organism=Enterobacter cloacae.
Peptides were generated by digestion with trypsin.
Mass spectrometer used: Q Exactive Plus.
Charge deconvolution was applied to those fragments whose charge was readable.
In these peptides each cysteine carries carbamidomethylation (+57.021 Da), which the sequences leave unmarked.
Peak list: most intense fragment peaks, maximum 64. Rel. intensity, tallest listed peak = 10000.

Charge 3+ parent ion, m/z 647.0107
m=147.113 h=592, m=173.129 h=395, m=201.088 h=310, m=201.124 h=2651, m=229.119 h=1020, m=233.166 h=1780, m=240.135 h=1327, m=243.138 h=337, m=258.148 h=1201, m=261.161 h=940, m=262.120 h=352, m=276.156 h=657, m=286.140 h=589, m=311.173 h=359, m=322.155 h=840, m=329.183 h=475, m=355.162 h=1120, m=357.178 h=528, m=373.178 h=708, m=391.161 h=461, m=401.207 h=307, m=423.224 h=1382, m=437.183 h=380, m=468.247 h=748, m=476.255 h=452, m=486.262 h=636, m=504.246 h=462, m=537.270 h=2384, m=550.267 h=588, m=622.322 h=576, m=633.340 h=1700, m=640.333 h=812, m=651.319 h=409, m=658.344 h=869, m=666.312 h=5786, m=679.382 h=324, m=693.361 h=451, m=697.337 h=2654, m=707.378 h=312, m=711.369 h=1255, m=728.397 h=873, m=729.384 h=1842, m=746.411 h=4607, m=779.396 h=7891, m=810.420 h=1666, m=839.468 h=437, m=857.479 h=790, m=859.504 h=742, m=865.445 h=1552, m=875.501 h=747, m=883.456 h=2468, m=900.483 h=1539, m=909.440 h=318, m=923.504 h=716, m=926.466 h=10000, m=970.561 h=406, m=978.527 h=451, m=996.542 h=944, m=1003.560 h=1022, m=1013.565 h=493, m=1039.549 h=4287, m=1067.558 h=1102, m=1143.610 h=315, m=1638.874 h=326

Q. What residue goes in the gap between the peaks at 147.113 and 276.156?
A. The gap equals 129.043 and corresponds to glutamate (E), which has a residue mass of 129.043.

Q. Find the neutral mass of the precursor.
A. Using (m/z − 1.00728) × 3, the mass is 1938.010 Da.

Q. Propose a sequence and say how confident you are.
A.
#1 EKAESLAK[+43.0058]LFIENFEK	0.90

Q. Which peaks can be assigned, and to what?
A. 926.466 y7; 779.396 y6; 666.312 y5; 1039.549 y8; 201.124 internal-SL; 883.456 b8-NH3; 537.270 y4; 729.384 b7; 233.166 internal-LF-CO; 900.483 b8; 423.224 y3; 240.135 b2-H2O; 711.369 b7-H2O; 258.148 b2; 996.542 b9-NH3; 261.161 internal-LF; 658.344 b6; 640.333 b6-H2O; 276.156 y2; 147.113 y1; 357.178 internal-IEN; 1013.565 b9; 329.183 b3; 504.246 internal-FIEN; 391.161 internal-ENF; 173.129 internal-SL-CO; 311.173 b3-H2O; 262.120 internal-NF; 909.440 y7-NH3; 1143.610 b10-NH3; 201.088 internal-AE; 401.207 internal-AESL

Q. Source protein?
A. Phosphoenolpyruvate carboxykinase (ATP) (pckA, A0A411IME6), residues 507 to 522.